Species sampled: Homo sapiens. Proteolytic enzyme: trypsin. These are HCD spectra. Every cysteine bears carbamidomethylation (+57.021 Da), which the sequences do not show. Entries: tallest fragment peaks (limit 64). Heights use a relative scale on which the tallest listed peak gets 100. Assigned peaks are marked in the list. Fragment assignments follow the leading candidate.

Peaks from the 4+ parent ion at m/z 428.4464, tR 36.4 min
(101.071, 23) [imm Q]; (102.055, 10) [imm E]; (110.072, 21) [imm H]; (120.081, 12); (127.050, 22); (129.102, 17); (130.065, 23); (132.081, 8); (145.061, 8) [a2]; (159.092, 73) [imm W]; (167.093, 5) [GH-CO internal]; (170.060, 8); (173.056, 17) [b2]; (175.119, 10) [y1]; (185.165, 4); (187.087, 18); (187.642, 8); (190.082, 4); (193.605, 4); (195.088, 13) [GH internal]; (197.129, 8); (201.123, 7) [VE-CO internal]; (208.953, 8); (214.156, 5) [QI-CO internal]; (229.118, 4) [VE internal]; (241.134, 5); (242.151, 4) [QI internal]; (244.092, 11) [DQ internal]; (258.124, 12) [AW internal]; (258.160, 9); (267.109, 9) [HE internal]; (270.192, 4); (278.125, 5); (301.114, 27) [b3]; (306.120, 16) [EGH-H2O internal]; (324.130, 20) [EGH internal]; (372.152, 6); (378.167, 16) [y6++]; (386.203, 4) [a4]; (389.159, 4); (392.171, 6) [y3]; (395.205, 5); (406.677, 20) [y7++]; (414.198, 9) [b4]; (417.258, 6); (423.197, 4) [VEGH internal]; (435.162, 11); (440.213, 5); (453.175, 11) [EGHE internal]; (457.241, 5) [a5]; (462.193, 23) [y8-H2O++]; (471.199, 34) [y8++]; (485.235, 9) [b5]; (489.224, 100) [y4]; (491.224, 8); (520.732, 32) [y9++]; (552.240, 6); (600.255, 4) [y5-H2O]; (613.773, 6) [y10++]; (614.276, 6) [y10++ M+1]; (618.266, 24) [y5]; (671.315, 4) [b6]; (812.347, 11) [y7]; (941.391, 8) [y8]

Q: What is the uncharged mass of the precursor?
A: Subtract 1.00728 from the m/z and multiply the result by 4: 1709.756 Da.

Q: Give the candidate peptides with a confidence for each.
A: GDQIAWVEGHEPGCR (confidence 99%)